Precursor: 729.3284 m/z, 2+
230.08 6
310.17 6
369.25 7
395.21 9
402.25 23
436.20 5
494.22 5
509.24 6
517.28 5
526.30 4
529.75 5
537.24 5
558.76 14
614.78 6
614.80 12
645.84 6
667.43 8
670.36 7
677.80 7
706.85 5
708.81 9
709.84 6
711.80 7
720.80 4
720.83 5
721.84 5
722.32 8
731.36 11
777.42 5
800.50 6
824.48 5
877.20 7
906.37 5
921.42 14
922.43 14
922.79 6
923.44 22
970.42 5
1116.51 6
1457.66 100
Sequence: NDLGHPFC(+57.02)DNLR
Confidence: 90%
PTMs: carbamidomethylation on C8
Explained intensity: 22%
Bond coverage: 5 of 11
Neutral mass: 1456.642 Da
Residues whose order the peaks leave open: N1-D2, L3-G4, P6-C8, N10-R12
Explained peaks: 230.08 (b2); 402.25 (y3); 517.28 (y4); 529.75 (y8^2+); 537.24 (b5); 614.80 (y10^2+); 720.83 (parent-NH3^2+); 921.42 (y7); 922.43 (y7 iso1)

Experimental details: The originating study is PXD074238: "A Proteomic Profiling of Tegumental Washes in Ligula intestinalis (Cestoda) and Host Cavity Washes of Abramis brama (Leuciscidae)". Sample details: extract: PBS wash with protease inhibitors. The peptides come from proteins digested with trypsin. The experiment used timsTOF Pro as its mass spectrometer.